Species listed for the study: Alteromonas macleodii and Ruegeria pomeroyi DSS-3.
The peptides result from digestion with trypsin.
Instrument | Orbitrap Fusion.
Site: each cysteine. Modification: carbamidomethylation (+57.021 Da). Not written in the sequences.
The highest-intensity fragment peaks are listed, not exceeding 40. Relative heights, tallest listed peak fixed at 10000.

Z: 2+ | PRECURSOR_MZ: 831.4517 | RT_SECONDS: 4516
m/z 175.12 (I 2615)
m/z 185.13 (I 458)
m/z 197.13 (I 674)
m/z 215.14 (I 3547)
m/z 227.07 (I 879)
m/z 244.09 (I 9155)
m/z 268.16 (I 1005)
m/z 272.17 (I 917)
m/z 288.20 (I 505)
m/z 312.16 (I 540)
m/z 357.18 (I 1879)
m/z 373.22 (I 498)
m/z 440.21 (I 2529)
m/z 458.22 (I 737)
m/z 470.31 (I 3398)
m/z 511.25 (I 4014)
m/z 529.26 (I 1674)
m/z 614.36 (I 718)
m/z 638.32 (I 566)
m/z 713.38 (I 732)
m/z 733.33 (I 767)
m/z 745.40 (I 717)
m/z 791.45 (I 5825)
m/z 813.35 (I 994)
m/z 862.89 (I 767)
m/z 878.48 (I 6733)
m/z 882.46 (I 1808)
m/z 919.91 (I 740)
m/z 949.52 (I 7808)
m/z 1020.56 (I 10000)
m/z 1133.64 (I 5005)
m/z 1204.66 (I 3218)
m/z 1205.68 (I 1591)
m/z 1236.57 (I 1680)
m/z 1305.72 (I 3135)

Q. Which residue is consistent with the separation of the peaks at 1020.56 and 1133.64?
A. The gap amounts to 113.08; the matching residue is leucine or isoleucine (L/I) at residue mass 113.08.

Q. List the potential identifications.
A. {"DQLTALAASPSHPVVR": "confident, 99%"}

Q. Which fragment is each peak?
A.
y10 1020.56
b2 244.09
y9 949.52
y8 878.48
y7 791.45
y11 1133.64
b5-H2O 511.25
int(LT) 215.14
y4 470.31
y12 1204.66
y13 1305.72
y1 175.12
b4-H2O 440.21
b3 357.18
b5 529.26
b2-NH3 227.07
b4 458.22
b7 713.38
int(PV) 197.13
int(AL) 185.13
Likely also present: ELADNLNVCTQCGHHMQITPR, charge 3, m/z 832.05; its peaks: y2 272.17, y3 373.22, y6 745.40, y7 882.46, y10 1236.57